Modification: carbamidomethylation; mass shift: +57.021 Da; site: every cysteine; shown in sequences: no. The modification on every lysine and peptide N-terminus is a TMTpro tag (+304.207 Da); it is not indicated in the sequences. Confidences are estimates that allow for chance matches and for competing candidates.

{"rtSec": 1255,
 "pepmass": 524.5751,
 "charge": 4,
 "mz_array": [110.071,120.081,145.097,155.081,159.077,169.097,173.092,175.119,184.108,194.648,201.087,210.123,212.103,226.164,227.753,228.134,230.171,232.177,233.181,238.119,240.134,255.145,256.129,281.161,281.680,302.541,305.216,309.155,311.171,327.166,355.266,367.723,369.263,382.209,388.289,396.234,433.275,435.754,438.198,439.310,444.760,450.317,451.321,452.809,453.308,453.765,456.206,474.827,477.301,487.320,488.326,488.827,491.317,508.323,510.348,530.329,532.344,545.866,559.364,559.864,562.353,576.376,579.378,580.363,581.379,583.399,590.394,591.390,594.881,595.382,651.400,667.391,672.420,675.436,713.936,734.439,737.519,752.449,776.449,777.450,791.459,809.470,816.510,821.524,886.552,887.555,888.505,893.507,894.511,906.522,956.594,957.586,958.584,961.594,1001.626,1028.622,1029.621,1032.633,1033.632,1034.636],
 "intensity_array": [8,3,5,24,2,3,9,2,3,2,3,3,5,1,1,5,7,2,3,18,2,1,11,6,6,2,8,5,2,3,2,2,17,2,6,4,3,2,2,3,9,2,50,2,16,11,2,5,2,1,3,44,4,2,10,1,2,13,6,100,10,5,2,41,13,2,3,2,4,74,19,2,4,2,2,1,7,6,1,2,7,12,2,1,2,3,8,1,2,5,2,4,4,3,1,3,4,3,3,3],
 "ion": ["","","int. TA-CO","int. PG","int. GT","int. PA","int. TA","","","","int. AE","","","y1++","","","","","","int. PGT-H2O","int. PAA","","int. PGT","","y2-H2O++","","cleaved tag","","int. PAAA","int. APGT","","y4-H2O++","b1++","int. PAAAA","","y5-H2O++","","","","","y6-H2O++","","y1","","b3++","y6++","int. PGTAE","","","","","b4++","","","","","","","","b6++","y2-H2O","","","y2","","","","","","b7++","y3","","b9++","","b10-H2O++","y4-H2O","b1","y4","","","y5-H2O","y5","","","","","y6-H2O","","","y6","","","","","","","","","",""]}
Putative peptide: KPAAAAAPGTAEK
Match probability: 99%
Error: +4.5 ppm; Share of listed intensity explained: 73%; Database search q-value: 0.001; Source protein: Serpin H1 (SERPINH1, P50454); Location: 23-35; Taxon: Homo sapiens; Measured neutral mass: 2094.271 Da; Order not fixed by the main ion series: P2-A3

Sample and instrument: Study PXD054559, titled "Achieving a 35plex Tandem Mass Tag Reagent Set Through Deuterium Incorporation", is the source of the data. The sample was sourced from Homo sapiens. Sample conditions: material: cells. Peptides were produced with trypsin as the protease. Note that fragmentation was by HCD.